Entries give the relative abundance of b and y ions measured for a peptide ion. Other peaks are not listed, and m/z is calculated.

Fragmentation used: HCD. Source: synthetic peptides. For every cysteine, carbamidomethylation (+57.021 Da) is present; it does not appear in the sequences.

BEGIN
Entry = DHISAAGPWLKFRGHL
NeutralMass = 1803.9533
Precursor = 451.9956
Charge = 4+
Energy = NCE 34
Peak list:
132.102[27%] y1
253.093[100%] b2
269.161[7%] y2
298.145[3%] b6++
315.180[3%] y5++
326.182[4%] y3
366.177[57%] b3
379.227[28%] y6++
385.226[56%] y9+++
404.233[15%] y10+++
427.912[2%] y11+++
435.769[30%] y7++
453.209[39%] b4
482.283[6%] y4
524.246[48%] b5
528.809[54%] y8++
577.335[36%] y9++
595.283[14%] b6
605.846[39%] y10++
629.352[36%] y5
641.364[16%] y11++
652.305[21%] b7
676.883[4%] y12++
720.399[7%] y13++
757.447[57%] y6
870.531[33%] y7
1056.610[8%] y8
END

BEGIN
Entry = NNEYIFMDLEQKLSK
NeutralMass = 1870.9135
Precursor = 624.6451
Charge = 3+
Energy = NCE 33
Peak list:
147.113[22%] y1
229.093[52%] b2
234.145[35%] y2
302.195[4%] y5++
347.229[17%] y3
358.136[26%] b3
423.258[10%] y7++
475.324[15%] y4
480.772[9%] y8++
521.199[7%] b4
546.292[32%] y9++
603.382[22%] y5
619.826[100%] y10++
634.283[4%] b5
676.368[54%] y11++
732.425[36%] y6
757.900[27%] y12++
822.421[9%] y13++
845.509[31%] y7
960.536[67%] y8
1091.577[45%] y9
1238.645[49%] y10
1351.729[7%] y11
END

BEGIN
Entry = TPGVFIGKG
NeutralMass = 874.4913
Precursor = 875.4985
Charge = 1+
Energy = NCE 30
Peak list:
199.108[14%] b2
204.134[12%] y2
256.129[31%] b3
261.156[52%] y3
355.198[74%] b4
374.240[45%] y4
502.266[100%] b5
521.308[81%] y5
615.350[58%] b6
620.377[8%] y6
672.372[18%] b7
677.398[26%] y7
774.451[36%] y8
800.466[38%] b8
END

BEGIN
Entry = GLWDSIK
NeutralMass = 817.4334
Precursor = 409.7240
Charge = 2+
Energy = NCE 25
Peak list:
147.113[4%] y1
171.113[16%] b2
260.197[2%] y2
324.671[6%] y5++
347.229[8%] y3
381.213[3%] y6++
462.256[15%] y4
648.335[100%] y5
END

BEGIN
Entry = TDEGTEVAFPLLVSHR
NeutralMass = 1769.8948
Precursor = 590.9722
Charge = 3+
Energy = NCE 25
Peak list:
175.119[4%] y1
217.082[69%] b2
306.185[3%] y5++
312.178[3%] y2
346.124[18%] b3
399.210[17%] y3
403.146[4%] b4
411.253[60%] y7++
484.787[23%] y8++
498.278[22%] y4
504.194[3%] b5
520.306[28%] y9++
569.840[24%] y10++
611.362[20%] y5
633.236[4%] b6
634.362[29%] y11++
684.885[22%] y12++
713.396[82%] y13++
724.446[9%] y6
732.305[6%] b7
777.917[100%] y14++
803.342[13%] b8
821.499[87%] y7
835.431[28%] y15++
950.410[7%] b9
968.568[22%] y8
1039.605[22%] y9
1138.673[4%] y10
1160.547[3%] b11
END

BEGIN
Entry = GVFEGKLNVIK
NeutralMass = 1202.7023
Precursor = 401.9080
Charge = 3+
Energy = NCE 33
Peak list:
147.113[100%] y1
157.097[42%] b2
260.197[52%] y2
304.166[3%] b3
357.747[6%] y6++
359.265[13%] y3
386.258[38%] y7++
450.779[18%] y8++
473.308[36%] y4
490.230[1%] b5
524.313[25%] y9++
586.392[65%] y5
714.487[9%] y6
771.509[78%] y7
900.551[20%] y8
END

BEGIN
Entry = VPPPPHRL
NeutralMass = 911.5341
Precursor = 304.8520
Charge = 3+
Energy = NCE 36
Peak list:
261.661[21%] y4++
288.203[11%] y2
310.187[42%] y5++
358.714[8%] y6++
391.227[9%] b7++
425.262[26%] y3
522.315[100%] y4
619.367[78%] y5
716.420[12%] y6
END

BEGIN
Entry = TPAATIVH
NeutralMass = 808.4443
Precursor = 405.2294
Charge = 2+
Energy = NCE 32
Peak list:
156.077[100%] y1
199.108[18%] b2
255.145[42%] y2
270.145[5%] b3
341.182[13%] b4
354.706[46%] y7++
368.229[9%] y3
469.277[12%] y4
540.314[34%] y5
611.351[39%] y6
708.404[6%] y7
END

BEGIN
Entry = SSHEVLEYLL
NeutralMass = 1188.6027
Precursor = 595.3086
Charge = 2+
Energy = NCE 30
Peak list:
132.102[22%] y1
245.186[33%] y2
312.130[3%] b3
327.166[2%] b6++
391.688[7%] b7++
441.173[20%] b4
473.219[10%] b8++
540.241[29%] b5
653.325[22%] b6
782.368[88%] b7
945.431[100%] b8
1058.515[9%] b9
END